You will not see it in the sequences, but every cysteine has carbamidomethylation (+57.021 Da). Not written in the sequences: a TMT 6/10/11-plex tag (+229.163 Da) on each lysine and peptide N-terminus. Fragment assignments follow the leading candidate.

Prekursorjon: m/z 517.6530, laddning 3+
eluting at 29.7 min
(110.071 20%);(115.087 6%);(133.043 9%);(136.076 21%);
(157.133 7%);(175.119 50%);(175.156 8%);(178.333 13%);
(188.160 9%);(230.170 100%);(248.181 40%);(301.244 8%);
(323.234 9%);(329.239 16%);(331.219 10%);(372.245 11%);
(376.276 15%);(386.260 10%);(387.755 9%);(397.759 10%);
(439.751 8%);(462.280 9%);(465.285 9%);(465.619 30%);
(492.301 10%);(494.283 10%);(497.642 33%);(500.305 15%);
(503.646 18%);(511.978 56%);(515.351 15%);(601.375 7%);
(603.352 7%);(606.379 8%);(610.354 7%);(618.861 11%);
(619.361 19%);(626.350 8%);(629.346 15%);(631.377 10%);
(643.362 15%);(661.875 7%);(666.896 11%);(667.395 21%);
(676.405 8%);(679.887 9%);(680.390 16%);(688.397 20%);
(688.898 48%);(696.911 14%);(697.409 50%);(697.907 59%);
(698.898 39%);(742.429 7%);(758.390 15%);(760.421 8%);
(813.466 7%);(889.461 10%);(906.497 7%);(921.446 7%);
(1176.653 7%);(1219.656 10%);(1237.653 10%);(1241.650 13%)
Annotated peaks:
175.119 y1 +R
323.234 y3^2+ +LK
387.755 y4^2+ +E
329.239 b1 +V
492.301 b2 +Y
906.497 b5 +REE
515.351 y2-17
603.352 y7-17^2+
631.377 b3-17
760.421 b4-17
889.461 b5-17
301.244 a1
511.978 precursor-17^3+
136.076 imm. Y
230.170 intact tag
Ranked matches:
#1 VYREELKR (99%)
Modifications: only the fixed ones | Precursor error: +1.7 ppm | Backbone bonds with an ion: 5 of 7 | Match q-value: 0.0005 | Protein match: Annexin A1 (ANXA1, P04083) | Location: 155-162 | Organism: Homo sapiens | Neutral mass: 1549.937 Da | Stretches of unproven order: R3-E4, L6-K7
Probably mixed in: AAQEEYVKR (3+), giving b2 372.245, b3 500.305, b4 629.346, b5 758.390, b6 921.446

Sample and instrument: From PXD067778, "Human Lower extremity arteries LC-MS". organism=Homo sapiens. The study screens proteins in lower extremity arteries from patients with type 2 diabetes and from non-diabetic controls to find therapeutic targets for diabetic vascular complications. Three diabetic and three control artery samples, obtained at amputation, were labelled with a 6-plex TMT and measured together in repeated injections. Protease: trypsin. MS instrument: TripleTOF 5600 | fragmentation: HCD.